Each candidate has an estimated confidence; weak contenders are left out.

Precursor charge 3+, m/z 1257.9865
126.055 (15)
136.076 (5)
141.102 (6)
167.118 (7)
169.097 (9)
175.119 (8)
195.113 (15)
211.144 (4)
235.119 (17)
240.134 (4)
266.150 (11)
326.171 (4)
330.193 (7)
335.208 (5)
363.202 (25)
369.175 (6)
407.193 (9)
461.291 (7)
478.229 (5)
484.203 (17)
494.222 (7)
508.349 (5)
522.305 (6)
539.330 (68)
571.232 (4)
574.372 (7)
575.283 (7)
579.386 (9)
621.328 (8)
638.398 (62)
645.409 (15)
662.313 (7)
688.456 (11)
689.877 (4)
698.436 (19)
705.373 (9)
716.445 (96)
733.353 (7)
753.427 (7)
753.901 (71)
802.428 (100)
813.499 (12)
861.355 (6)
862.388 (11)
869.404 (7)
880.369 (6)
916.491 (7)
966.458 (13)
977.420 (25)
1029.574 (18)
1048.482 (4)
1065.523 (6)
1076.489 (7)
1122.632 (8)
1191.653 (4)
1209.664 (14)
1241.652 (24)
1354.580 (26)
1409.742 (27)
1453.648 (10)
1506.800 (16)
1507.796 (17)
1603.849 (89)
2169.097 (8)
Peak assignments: y1 at 175.12; y5 at 539.33; y6 at 638.40; y7 at 753.43; y8 at 916.49; y9 at 1029.57; y11 at 1241.65; y11++ at 621.33; y13 at 1409.74; y13++ at 705.37; y14 at 1506.80; y14++ at 753.90; y15 at 1603.85; y15++ at 802.43; b2 at 235.12; b4 at 461.29; b5 at 574.37; b6 at 645.41; b7 at 716.45; b8 at 813.50; b11 at 1122.63; b12 at 1209.66; b21 at 2169.10; y5-NH3 at 522.31; b3-H2O at 330.19; b7-H2O at 698.44; b12-H2O at 1191.65; a7 at 688.46; internal AP-CO at 141.10; internal PP-CO at 167.12; internal AP at 169.10; internal PP at 195.11; internal PL at 211.14; internal AAP at 240.13; internal APP at 266.15; internal PDL at 326.17; internal APPP at 363.20; internal PAAE at 369.18; internal PPPD at 407.19; internal PPAPD at 478.23; internal PAAED at 484.20; internal PPPDS at 494.22; internal PLILA at 508.35; internal PPPAPD at 575.28; internal PLILAA at 579.39; immonium Y at 136.08; y14 isotope at 1507.80
Candidate: HPLILAAPPPDSPAAEDVYDVPPPAPDLYDVPPGLR
Assignment confidence: 0.99
Modified residues: none
Chemical formula: C175H263N41O52
Theoretical neutral mass: 3770.9196 Da
Matched intensity: 85%
Cleavages seen: 18 of 35
From protein: Breast cancer anti-estrogen resistance protein 1 (Bcar1, Q61140)
Position in protein: 348-383
Species: Mus musculus
Neutral mass: 3770.938 Da

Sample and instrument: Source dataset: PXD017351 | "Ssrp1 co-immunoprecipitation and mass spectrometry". The sample was sourced from Mus musculus. The sample: strain: E14 embryonic stem cells; material: cells; treatment: control: 3HA tag only (empty pCAG-3HA); extract: anti-HA immunoprecipitation. The enzyme used for digestion was trypsin. Measured on Q Exactive (HCD).